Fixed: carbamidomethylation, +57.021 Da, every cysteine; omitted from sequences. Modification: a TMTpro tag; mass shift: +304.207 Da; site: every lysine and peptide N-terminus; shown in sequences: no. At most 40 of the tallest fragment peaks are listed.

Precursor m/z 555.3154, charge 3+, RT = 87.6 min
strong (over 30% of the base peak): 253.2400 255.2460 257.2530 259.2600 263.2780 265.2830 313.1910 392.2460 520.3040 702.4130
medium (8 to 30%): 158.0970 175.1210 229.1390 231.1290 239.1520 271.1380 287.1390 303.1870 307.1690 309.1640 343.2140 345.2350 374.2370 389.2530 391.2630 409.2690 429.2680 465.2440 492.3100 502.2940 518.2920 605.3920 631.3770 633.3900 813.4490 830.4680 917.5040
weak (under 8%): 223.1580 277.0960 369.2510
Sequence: SQLNSQALEITR (firm)
Chemical formula: C64[13C]7H123N19[15N]2O24 | Calculated monoisotopic mass: 1662.9225 Da | Explained intensity: 30% | Backbone bonds with an ion: 10 of 11 | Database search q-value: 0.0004 | Precursor neutral mass: 1662.924 Da
Explained peaks:
y1 175.1210
y3 389.2530
y4 518.2920
y5 631.3770
y6 702.4130
y7 830.4680
y8 917.5040
b1 392.2460
b2 520.3040
b3 633.3900
y7-NH3 813.4490
b2-H2O 502.2940
a2 492.3100
a3 605.3920

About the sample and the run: Sample: Cricetulus griseus. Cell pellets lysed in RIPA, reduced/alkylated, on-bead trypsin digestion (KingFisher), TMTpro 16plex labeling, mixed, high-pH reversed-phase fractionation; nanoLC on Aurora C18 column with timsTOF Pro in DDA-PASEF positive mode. Recorded for this sample: run type: fraction series; strain: CHO-K1 GS; material: cells; extract: tryptic peptides, high pH reversed-phase fraction; fraction: fraction 2. The peptides come from proteins digested with trypsin. The spectra were recorded on timsTOF Pro.